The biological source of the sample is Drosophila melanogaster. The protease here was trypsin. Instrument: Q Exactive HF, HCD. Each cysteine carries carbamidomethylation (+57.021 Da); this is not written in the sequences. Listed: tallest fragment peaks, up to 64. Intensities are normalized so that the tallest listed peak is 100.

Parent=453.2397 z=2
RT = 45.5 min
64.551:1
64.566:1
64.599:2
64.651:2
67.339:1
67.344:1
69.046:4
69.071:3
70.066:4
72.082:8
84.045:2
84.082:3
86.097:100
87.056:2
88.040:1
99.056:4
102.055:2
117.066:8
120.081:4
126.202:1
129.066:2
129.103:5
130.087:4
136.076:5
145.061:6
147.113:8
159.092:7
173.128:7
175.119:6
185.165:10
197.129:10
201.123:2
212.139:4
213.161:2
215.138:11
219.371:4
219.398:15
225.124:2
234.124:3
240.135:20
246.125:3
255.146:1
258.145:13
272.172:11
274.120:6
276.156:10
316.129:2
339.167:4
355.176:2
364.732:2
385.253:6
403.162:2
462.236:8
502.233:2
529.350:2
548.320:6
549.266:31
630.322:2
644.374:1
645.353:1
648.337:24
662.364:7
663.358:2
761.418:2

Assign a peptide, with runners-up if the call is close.
GSIVSWEK
Probability: 0.99

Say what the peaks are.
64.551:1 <n/a>
64.566:1 <n/a>
64.599:2 <n/a>
64.651:2 <n/a>
67.339:1 <n/a>
67.344:1 <n/a>
69.046:4 <n/a>
69.071:3 <n/a>
70.066:4 <n/a>
72.082:8 <immonium V>
84.045:2 <immonium E-18>
84.082:3 <immonium K-17>
86.097:100 <immonium L/I>
87.056:2 <n/a>
88.040:1 <n/a>
99.056:4 <n/a>
102.055:2 <immonium E>
117.066:8 <a2>
120.081:4 <n/a>
126.202:1 <n/a>
129.066:2 <n/a>
129.103:5 <y1-18>
130.087:4 <y1-17>
136.076:5 <n/a>
145.061:6 <b2>
147.113:8 <y1>
159.092:7 <immonium W>
173.128:7 <SI-28 internal>
175.119:6 <n/a>
185.165:10 <IV-28 internal>
197.129:10 <n/a>
201.123:2 <SI internal>
212.139:4 <n/a>
213.161:2 <IV internal>
215.138:11 <n/a>
219.371:4 <n/a>
219.398:15 <n/a>
225.124:2 <n/a>
234.124:3 <n/a>
240.135:20 <b3-18>
246.125:3 <SW-28 internal>
255.146:1 <n/a>
258.145:13 <b3>
272.172:11 <n/a>
274.120:6 <SW internal>
276.156:10 <y2>
316.129:2 <WE internal>
339.167:4 <n/a>
355.176:2 <n/a>
364.732:2 <n/a>
385.253:6 <n/a>
403.162:2 <SWE internal>
462.236:8 <y3>
502.233:2 <VSWE internal>
529.350:2 <n/a>
548.320:6 <n/a>
549.266:31 <y4>
630.322:2 <b6>
644.374:1 <n/a>
645.353:1 <n/a>
648.337:24 <y5>
662.364:7 <n/a>
663.358:2 <n/a>
761.418:2 <y6>

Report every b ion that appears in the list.
b2, b3 and b6.

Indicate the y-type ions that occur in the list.
y1, y2, y3, y4, y5 and y6.

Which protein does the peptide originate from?
dihydrolipoyllysine-residue acetyltransferase (Dlat, Q9VM14), residues 95 to 102.

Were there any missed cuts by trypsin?
No, none.